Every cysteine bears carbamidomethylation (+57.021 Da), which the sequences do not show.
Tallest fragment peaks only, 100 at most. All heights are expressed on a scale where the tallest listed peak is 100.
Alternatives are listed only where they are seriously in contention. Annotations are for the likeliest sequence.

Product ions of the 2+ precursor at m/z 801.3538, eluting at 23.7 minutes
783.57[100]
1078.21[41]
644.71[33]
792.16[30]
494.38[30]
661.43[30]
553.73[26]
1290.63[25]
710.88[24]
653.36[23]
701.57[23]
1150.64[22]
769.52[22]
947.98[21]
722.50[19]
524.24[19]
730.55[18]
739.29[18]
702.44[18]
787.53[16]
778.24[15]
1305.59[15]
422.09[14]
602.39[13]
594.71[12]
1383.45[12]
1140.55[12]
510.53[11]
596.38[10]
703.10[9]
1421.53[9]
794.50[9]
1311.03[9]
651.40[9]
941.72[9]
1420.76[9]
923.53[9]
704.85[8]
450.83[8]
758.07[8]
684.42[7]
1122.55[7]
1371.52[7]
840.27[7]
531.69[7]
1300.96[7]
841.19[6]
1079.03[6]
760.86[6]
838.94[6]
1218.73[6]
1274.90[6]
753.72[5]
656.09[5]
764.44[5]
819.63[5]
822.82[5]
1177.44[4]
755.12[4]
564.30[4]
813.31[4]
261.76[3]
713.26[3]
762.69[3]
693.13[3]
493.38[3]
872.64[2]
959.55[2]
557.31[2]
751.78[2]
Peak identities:
524.24  y4
661.43  y5 +H
1140.55  y9
701.57  y11++ +TC
758.07  y12++ +I
840.27  b7
1078.21  b9 +TH
1177.44  b10 +V
1305.59  b11 +Q
653.36  b11++
1420.76  b12 +D
710.88  b12++
1122.55  y9-H2O
923.53  b8-H2O
792.16  precursor-H2O++
1079.03  b9 isotope
Shortlist:
- SITCSYQTHVQDY [near certain]
Modifications: only the fixed ones; Monoisotopic mass: 1600.6828 Da; Explained intensity: 29%; Specificity: one end was not made by the enzyme; Stretches of unproven order: T3-C4, S5-Q7

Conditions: Species listed for the study: Acetobacterium wieringae and Anaerotignum neopropionicum DSM 3847. Experimental condition: strain: Acetobacterium wieringae strain JM + Anaerotignum neopropionicum DSM 3847; material: cell pellet; treatment: carbon monoxide with 20 mM acetate; medium: basal medium with 1 mM formate, 0.1 g/L yeast extract, 20 mM acetate, CO/N2/CO2 (50:30:20) headspace; time: day 15; extract: SDS lysate, in-gel trypsin digest; fraction: gel slice 4. The proteins underwent trypsin digestion. Acquisition: CID on LTQ Orbitrap. Fragment tolerance: 0.5 m/z.